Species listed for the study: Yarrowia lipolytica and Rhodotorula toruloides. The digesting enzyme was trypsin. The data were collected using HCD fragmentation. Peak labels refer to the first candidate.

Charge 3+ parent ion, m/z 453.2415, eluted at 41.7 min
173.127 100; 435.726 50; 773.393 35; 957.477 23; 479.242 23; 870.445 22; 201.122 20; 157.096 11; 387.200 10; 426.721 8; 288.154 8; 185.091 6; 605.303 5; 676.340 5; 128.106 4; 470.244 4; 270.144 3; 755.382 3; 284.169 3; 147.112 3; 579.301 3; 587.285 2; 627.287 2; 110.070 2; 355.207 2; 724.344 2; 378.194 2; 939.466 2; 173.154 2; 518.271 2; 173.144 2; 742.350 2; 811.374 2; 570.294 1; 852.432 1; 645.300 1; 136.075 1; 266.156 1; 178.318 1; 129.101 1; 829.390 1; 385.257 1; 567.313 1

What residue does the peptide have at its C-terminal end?
That is lysine (K).

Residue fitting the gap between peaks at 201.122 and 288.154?
The residue matching the gap of 87.032 is serine (S), residue mass 87.032.

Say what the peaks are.
ion	m/z
y1 +K	147.112
y2 +H	284.169
y3 +A	355.207
y4 +Y	518.271
y5 +S	605.303
y6 +A	676.340
y7 +P	773.393
y7 2+	387.200
y8 +P	870.445
y8 2+	435.726
y9 +S	957.477
y9 2+	479.242
y11 2+ +SI	579.301
b2 +SI	201.122
b3 +S	288.154
y1-H2O	129.101
y7-H2O	755.382
y7-H2O 2+	378.194
y8-H2O	852.432
y8-H2O 2+	426.721
y9-H2O	939.466
y11-H2O 2+	570.294
b3-H2O	270.144
b6-H2O	567.313
a2	173.127
internal SP-CO	157.096
internal SP	185.091
internal PPASYA	587.285
internal PASYAH	627.287
imm. H	110.070
imm. Y	136.075

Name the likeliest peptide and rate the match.
SISISPPASYAHK (confidence 99%)

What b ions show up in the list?
b2 and b3.

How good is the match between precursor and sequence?
The expected m/z is 453.2419, making the error -0.8 ppm.

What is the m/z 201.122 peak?
The ion observed at m/z 201.122 is b2. It represents the first 2 residues (SI), charge 1+.

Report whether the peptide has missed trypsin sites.
No missed sites.